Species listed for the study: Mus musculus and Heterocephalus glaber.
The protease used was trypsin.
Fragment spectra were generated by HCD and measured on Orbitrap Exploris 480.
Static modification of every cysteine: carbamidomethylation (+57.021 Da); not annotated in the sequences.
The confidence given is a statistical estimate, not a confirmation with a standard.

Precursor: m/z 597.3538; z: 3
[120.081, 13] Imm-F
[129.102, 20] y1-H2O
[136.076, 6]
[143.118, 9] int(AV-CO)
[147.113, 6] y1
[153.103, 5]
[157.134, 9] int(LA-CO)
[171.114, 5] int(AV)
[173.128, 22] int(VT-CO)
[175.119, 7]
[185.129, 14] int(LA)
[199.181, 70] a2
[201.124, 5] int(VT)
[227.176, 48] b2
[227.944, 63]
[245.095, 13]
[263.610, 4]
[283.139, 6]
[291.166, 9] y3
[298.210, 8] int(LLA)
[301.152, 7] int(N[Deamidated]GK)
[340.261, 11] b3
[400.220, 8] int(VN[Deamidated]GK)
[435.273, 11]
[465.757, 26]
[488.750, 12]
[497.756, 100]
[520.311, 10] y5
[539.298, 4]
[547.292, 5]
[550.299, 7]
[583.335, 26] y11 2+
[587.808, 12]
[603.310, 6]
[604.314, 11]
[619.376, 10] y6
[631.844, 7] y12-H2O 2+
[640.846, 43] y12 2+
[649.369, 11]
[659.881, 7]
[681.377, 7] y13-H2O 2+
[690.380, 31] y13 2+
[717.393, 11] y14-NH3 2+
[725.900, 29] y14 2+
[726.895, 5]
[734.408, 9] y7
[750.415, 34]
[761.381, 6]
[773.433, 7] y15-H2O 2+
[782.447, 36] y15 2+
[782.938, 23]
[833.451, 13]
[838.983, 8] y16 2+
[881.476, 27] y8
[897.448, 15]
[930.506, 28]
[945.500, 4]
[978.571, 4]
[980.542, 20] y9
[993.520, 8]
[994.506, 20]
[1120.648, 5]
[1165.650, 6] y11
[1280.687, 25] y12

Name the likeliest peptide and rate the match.
ILLAVN[Deamidated]GKVFDVTKGSK - very strong, 99%

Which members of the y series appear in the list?
y1, y3, y5, y6, y7, y8, y9, y11, y12, y13, y14, y15 and y16.

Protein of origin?
Membrane-associated progesterone receptor component 2 (Pgrmc2, Q80UU9, Mus musculus), residues 113 to 129; it is shared, with other genes numbering 2.

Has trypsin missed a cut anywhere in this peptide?
2: after K8 and K14.

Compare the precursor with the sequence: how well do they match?
theoretical_mz=597.3523; error=+2.6 ppm.